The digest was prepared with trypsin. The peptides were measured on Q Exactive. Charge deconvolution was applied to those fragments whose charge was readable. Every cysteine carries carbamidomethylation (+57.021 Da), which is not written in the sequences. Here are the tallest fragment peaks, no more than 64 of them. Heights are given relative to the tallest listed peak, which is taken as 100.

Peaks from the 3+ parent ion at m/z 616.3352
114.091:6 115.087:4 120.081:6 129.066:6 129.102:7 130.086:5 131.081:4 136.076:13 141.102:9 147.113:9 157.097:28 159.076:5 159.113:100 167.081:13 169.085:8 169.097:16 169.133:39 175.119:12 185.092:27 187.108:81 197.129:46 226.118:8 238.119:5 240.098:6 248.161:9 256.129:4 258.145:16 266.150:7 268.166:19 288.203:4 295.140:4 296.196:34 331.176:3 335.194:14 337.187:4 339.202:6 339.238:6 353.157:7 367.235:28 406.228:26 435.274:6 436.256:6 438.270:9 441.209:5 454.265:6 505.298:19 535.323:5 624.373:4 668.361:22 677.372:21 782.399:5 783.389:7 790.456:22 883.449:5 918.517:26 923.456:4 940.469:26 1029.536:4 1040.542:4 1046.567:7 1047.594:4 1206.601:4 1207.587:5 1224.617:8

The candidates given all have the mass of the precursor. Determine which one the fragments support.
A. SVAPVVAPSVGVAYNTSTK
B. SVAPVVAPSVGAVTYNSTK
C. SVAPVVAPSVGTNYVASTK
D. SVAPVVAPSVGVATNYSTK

The answer is C. Number of matched b and y ions: 9 for A, 9 for B, 13 for C and 9 for D.

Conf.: very strong
Ion assignments: a2 (159.113), b2 (187.108), internal PV (197.129), internal PV-CO (169.133), internal PVV (296.196), internal VG (157.097), internal VAPV (367.235), internal PS (185.092), y9 (940.469), y4 (406.228), b9-H2O (790.456), y6 (668.361), y5 (505.298), internal VAP (268.166), b3 (258.145), b2-H2O (169.097), y3 (335.194), imm(Y) (136.076), internal PS-H2O (167.081), y1 (147.113), y2 (248.161), y1-H2O (129.102), b5 (454.265), b5-H2O (436.256), y8 (883.449), y7 (782.399), y1-NH3 (130.086), internal GT (159.076), internal APS-H2O (238.119), b6-H2O (535.323), b4-H2O (337.187), y12-NH3 (1206.601), y9-NH3 (923.456), internal GT-CO (131.081), b7 (624.373), internal APS (256.129), b12-H2O (1047.594)